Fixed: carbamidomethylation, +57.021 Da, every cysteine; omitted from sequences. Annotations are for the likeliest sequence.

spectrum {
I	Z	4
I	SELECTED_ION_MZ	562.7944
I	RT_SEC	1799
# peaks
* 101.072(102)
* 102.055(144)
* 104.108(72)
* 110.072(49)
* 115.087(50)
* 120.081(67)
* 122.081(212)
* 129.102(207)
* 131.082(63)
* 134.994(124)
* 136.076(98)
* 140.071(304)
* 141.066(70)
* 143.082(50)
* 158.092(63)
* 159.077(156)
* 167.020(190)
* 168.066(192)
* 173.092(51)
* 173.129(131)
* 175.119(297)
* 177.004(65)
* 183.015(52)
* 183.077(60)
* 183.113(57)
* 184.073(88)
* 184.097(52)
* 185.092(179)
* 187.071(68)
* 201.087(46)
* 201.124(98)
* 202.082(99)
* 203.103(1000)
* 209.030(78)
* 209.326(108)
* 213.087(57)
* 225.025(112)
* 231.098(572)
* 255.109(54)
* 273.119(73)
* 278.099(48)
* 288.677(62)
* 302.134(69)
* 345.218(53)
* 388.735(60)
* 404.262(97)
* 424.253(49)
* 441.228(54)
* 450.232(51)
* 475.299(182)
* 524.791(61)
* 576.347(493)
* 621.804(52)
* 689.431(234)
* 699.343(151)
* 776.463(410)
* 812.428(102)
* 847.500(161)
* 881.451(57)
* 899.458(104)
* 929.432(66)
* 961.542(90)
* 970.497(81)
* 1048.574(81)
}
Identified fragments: y1+ +R 175.12; y3+ +TK 404.26; y4+ +A 475.30; y5+ +T 576.35; y5++ 288.68; y6+ +L 689.43; y6++ 345.22; y7+ +S 776.46; y7++ 388.74; y8+ +A 847.50; y8++ 424.25; y9+ +N 961.54; y10+ +S 1048.57; y10++ 524.79; b2+ +TE 231.10; b3+ +A 302.13; b9+ 929.43; y1-NH3+ 158.09; b2-H2O+ 213.09; a2+ 203.10; int AA-CO 115.09; int SA-CO 131.08; int SA-H2O 141.07; int AA 143.08; int SA 159.08; int TA 173.09; int LS-CO 173.13; int EA-H2O 183.08; int LS-H2O 183.11; int SN-H2O 184.07; int AD 187.07; int EA 201.09; int LS 201.12; int SN 202.08; int ASN-H2O 255.11; int ASN 273.12; E immonium 102.06
Top candidate: TEAADRVGELSASNASLTATKR
Confidence in the match: 0.99
Formula: C91H158N30O36; Precursor mass error: +1.3 ppm; Intensity explained: 65%; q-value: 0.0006; Neutral mass: 2247.148 Da; Stretches of unproven order: T1-E2, A4-E9, L10-A12, T20-K21

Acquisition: Sampled organism(s): Macrostomum lignano. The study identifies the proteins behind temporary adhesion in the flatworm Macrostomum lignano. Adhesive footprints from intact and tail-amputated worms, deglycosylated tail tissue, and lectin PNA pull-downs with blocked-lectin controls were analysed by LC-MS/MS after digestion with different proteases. Experimental condition: strain: DV1. Proteins were subjected to digestion with trypsin. Note that the data were acquired on Q Exactive with HCD fragmentation.